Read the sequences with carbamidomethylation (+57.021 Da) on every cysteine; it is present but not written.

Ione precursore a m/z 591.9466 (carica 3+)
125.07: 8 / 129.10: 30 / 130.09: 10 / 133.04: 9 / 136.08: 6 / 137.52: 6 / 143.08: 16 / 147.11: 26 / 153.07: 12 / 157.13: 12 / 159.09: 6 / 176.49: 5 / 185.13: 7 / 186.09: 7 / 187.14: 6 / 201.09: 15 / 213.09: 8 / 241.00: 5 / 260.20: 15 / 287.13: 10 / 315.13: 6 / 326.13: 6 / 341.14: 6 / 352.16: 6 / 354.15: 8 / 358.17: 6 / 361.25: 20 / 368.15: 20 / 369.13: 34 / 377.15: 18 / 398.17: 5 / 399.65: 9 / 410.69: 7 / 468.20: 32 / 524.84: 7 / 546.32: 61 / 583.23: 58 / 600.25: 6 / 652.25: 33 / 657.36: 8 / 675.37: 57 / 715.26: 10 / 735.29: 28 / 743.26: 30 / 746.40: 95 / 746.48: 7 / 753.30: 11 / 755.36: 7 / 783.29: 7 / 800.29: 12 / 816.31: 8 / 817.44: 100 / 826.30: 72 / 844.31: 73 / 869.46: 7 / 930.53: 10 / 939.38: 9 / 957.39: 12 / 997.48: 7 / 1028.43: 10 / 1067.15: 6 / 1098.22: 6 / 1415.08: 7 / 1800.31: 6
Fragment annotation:
m/z 147.11: y1
m/z 260.20: y2
m/z 361.25: y3
m/z 546.32: y5
m/z 675.37: y6
m/z 746.40: y7
m/z 817.44: y8
m/z 930.53: y9
m/z 369.13: b3
m/z 468.20: b4
m/z 583.23: b5
m/z 743.26: b6
m/z 844.31: b7
m/z 957.39: b8
m/z 1028.43: b9
m/z 129.10: y1-H2O
m/z 130.09: y1-NH3
m/z 657.36: y6-H2O
m/z 826.30: b7-H2O
m/z 939.38: b8-H2O
m/z 341.14: a3
m/z 715.26: a6
m/z 816.31: a7
m/z 143.08: int. AA
m/z 157.13: int. LA-CO
m/z 185.13: int. LA
m/z 186.09: int. GQ
m/z 201.09: int. AE
m/z 287.13: int. GQT
m/z 315.13: int. EGQ
m/z 352.16: int. HVD
m/z 133.04: immonium C(cam)
Peptide candidates:
  (carb)-GMHVDCTLAAEGQTLK (prob. 85%)
Calculated mass: 1772.8186 Da; Explained intensity: 74%; Cleavages seen: 12 of 15; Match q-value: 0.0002; From protein: Longitudinals lacking protein-like isoform X1 (LOC113498135, A0A7E5VZW9); Location: 29-44; Order taken from the database: G1-H3, G12-Q13

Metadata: Species sampled: Trichoplusia ni. Conditions of this sample: strain: High Five cells; material: purified recombinant human UBR4/KCMF1/CALM1 complex with copurified insect proteins; extract: HisTrap affinity and size-exclusion purification. Proteins were cut into peptides with trypsin. Note that the data were acquired on Orbitrap Exploris 480 with HCD fragmentation.